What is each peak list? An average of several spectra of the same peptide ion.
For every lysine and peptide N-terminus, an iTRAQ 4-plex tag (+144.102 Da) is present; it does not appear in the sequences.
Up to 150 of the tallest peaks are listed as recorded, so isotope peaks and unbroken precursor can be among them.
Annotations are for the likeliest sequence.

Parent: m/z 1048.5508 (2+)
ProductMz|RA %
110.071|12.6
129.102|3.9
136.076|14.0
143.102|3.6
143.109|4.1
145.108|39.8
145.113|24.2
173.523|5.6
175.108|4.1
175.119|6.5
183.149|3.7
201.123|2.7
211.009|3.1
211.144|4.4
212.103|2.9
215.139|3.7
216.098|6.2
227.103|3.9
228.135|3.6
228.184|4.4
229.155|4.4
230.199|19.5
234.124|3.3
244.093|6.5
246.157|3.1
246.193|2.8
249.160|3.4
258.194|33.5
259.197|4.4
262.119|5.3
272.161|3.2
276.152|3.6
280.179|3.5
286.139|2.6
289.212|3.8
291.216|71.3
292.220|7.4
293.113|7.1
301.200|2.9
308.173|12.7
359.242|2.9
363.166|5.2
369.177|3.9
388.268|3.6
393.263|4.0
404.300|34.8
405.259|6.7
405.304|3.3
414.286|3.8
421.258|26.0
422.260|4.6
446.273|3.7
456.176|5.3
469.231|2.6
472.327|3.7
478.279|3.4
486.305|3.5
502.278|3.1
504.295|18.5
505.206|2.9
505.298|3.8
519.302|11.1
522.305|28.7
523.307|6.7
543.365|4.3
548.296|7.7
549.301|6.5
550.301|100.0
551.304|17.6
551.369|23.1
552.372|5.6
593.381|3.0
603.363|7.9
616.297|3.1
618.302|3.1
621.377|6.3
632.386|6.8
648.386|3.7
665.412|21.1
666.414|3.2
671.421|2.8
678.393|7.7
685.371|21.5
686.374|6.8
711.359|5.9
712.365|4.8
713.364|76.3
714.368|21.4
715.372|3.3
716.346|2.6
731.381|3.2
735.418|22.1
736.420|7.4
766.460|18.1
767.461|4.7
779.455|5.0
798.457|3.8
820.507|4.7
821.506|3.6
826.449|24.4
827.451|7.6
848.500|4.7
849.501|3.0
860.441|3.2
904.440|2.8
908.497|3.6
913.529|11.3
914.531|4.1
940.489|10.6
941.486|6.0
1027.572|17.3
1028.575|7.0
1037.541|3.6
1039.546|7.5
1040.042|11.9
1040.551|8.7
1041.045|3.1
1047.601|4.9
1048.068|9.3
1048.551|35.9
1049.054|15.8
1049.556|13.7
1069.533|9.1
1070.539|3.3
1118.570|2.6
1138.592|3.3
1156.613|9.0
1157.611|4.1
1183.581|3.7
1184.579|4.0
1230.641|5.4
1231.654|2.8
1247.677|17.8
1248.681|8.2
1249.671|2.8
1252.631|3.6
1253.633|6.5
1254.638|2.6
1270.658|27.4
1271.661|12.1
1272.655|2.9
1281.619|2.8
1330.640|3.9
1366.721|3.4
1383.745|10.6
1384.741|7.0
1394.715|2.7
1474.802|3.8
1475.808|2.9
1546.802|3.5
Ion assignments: 136.076 is immonium Y, 145.108 is intact tag, 216.098 is internal-TN, 228.135 is internal-IN, 230.199 is a1, 234.124 is internal-NF-CO, 244.093 is internal-NE, 258.194 is b1, 259.197 is b1 iso1, 262.119 is internal-NF, 291.216 is y1, 292.220 is y1 iso1, 293.113 is internal-YE, 363.166 is internal-NFT, 393.263 is a2, 404.300 is y2, 405.304 is y2 iso1, 421.258 is b2, 422.260 is b2 iso1, 456.176 is internal-YEY, 505.206 is internal-NENF, 522.305 is a3, 523.307 is a3 iso1, 550.301 is b3, 551.304 is b3 iso1, 551.369 is y3, 552.372 is y3 iso1, 648.386 is y4-NH3, 665.412 is y4, 666.414 is y4 iso1, 685.371 is a4, 686.374 is a4 iso1, 713.364 is b4, 714.368 is b4 iso1, 715.372 is b4 iso2, 766.460 is y5, 767.461 is y5 iso1, 798.457 is a5, 826.449 is b5, 827.451 is b5 iso1, 913.529 is y6, 914.531 is y6 iso1, 940.489 is b6, 941.486 is b6 iso1, 1027.572 is y7, 1028.575 is y7 iso1, 1039.546 is parent-H2O++, 1040.042 is parent-NH3++, 1040.551 is parent-NH3++ iso1, 1041.045 is parent-NH3++ iso2, 1048.551 is parent++, 1049.054 is parent++ iso1, 1049.556 is parent++ iso2, 1069.533 is b7, 1070.539 is b7 iso1, 1156.613 is y8, 1157.611 is y8 iso1, 1183.581 is b8, 1184.579 is b8 iso1, 1253.633 is y9-NH3, 1254.638 is y9-NH3 iso1, 1270.658 is y9, 1271.661 is y9 iso1, 1272.655 is y9 iso2, 1330.640 is b9, 1366.721 is y10-NH3, 1383.745 is y10, 1384.741 is y10 iso1, 1546.802 is y11
Possible peptides:
1) IYEYINENFTNFIK, confident
Modifications: only the fixed ones
Molecular formula: C94[13C]6H146N20[15N]2O27
Calculated mass: 2095.0870 Da
Bond coverage: 13 of 13
Residues whose order the peaks leave open: none

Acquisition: The sample was prepared from Plasmodium falciparum. Precursor fragmentation: HCD.